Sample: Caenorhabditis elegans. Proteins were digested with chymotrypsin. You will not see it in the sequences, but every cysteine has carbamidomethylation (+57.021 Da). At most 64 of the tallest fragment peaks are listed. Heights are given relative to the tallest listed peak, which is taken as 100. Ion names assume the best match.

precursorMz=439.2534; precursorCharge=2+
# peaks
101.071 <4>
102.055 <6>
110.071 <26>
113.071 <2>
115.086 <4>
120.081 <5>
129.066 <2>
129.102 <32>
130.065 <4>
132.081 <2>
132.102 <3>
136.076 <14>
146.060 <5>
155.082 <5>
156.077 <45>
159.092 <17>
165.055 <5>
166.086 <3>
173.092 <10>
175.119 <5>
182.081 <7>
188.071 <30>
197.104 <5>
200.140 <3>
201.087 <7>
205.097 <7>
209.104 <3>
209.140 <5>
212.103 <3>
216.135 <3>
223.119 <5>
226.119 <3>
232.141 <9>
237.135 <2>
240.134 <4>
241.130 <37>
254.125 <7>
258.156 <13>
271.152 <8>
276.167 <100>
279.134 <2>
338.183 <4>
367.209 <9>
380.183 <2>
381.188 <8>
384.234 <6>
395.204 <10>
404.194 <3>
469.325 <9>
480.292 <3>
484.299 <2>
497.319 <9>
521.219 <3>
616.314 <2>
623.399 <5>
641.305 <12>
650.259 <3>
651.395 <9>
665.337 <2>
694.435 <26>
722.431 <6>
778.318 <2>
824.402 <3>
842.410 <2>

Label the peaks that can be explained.
110.07 (Imm-H); 156.08 (y1); 209.10 (y2-H2O); 226.12 (int(PGA)); 254.13 (b2-NH3); 271.15 (b2); 367.21 (b3-NH3); 381.19 (y4); 384.23 (b3); 469.33 (a4); 480.29 (b4-NH3); 497.32 (b4); 623.40 (a6); 651.40 (b6); 694.44 (a7); 722.43 (b7)

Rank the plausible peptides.
NRIIPGAH (prob. 0.99)

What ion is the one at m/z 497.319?
m/z: 497.319 | Ion: b4 | Description: the first 4 residues (NRII), charge 1+